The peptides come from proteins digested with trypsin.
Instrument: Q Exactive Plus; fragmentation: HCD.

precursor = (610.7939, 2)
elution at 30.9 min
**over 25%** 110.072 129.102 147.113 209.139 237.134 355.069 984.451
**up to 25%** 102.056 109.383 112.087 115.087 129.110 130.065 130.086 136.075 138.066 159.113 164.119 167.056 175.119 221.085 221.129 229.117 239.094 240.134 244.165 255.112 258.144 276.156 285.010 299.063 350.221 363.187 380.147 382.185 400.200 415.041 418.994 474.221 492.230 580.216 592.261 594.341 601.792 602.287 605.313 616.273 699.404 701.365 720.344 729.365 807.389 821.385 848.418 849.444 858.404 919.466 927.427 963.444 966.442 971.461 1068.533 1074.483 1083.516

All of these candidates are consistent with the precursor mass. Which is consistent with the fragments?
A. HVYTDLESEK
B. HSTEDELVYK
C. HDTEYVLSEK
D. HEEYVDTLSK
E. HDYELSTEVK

HVYTDLESEK, option A. In terms of matched b and y ions, the counts are 15 for A, 3 for B, 6 for C, 3 for D and 3 for E.

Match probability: 99%
Annotated peaks: a2+ at 209.139, H immonium at 110.072, b2+ at 237.134, y8+ at 984.451, y1-H2O+ at 129.102, y1+ at 147.113, y9+ at 1083.516, y3+ at 363.187, Y immonium at 136.075, y5+ at 605.313, y7+ at 821.385, y1-NH3+ at 130.086, b3-H2O+ at 382.185, E immonium at 102.056, prec-H2O++ at 601.792, b7+ at 858.404, y4+ at 492.230, b5+ at 616.273, y6+ at 720.344, y2+ at 276.156, internal-YTD at 380.147, y2-H2O+ at 258.144, b3+ at 400.200, y8-H2O+ at 966.442, y4-H2O+ at 474.221, b6+ at 729.365, prec-NH3++ at 602.287, a6+ at 701.365, b8-H2O+ at 927.427, b9+ at 1074.483, internal-DL at 229.117